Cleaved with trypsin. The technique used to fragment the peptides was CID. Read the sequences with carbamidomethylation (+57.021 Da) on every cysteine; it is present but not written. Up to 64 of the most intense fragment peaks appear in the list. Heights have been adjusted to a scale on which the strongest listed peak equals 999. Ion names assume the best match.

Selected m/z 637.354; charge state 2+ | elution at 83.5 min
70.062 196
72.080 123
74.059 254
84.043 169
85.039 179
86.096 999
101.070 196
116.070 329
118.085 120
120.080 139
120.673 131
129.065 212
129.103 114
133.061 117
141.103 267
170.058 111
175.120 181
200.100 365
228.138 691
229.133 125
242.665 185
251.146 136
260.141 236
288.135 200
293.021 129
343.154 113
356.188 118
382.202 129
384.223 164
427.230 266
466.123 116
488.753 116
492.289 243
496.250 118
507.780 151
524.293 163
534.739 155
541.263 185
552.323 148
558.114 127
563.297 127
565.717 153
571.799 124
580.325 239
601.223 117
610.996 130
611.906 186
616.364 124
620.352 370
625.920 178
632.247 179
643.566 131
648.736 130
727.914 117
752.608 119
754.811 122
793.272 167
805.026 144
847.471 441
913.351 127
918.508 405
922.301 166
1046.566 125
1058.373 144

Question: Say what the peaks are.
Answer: 175.120: y1 +R; 492.289: y4 +FLG; 620.352: y5 +Q; 847.471: y7 +NI; 918.508: y8 +A; 1046.566: y9 +Q; 580.325: y10²⁺ +L; 228.138: b2 +(carb)-AL; 356.188: b3 +Q; 427.230: b4 +A; 541.263: b5 +N; 84.043: immonium Q-NH3; 86.096: immonium L/I; 101.070: immonium Q; 120.080: immonium F

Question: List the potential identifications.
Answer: (carb)-ALQANIQFLGR
Estimated probability: 90%

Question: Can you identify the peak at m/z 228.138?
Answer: Ion b2 is the peak at m/z 228.138: the first 2 residues (AL), charge 1+.

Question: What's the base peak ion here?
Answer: The signal at m/z 86.096 corresponds to immonium L/I, namely the immonium ion of leucine or isoleucine.

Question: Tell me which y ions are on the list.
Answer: y1, y4, y5, y7, y8, y9 and y10.

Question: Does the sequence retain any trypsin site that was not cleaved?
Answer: No, none.